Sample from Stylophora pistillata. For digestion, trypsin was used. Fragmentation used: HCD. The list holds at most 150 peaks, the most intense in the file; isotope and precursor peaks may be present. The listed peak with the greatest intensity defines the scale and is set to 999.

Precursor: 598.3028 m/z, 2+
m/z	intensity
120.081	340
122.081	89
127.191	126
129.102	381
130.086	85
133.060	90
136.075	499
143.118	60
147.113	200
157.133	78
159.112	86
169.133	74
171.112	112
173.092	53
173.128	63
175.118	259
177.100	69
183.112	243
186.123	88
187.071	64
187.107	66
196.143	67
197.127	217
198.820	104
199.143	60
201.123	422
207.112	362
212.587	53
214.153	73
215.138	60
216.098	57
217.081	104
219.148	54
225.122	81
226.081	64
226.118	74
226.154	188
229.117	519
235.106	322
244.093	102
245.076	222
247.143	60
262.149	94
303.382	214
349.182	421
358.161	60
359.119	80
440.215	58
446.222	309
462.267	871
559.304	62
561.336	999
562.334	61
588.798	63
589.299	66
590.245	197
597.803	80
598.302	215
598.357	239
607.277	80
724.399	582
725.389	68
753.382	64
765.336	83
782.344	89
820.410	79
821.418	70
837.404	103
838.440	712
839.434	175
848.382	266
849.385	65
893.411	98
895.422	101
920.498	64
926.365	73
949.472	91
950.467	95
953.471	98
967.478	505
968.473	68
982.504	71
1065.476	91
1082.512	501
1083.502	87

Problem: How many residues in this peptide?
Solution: 10 residues.

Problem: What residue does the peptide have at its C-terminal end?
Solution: That is arginine (R).

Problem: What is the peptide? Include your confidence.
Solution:
- LDENYVLSSR (99%)

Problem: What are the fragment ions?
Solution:
| m/z | ion |
|---|---|
| 136.075 | imm. Y |
| 175.118 | y1 |
| 201.123 | a2 |
| 216.098 | int(EN-CO) |
| 217.081 | int(DE-CO) |
| 226.081 | int(EN-H2O) |
| 229.117 | b2 |
| 244.093 | int(EN) |
| 245.076 | int(DE) |
| 262.149 | y2 |
| 349.182 | y3 |
| 358.161 | b3 |
| 359.119 | int(DEN) |
| 462.267 | y4 |
| 561.336 | y5 |
| 562.334 | y5 M+1 |
| 589.299 | parent-H2O^2 |
| 598.302 | parent^2 |
| 724.399 | y6 |
| 838.440 | y7 |
| 949.472 | y8-H2O |
| 950.467 | y8-NH3 |
| 967.478 | y8 |
| 1065.476 | y9-NH3 |
| 1082.512 | y9 |

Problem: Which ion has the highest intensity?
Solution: The identity of the m/z 561.336 peak is y5: the last 5 residues (VLSSR), charge 1+.

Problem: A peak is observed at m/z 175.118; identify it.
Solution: Ion: y1. m/z: 175.118. Corresponds to the last residue (R), charge 1+.

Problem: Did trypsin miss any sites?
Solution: No missed sites.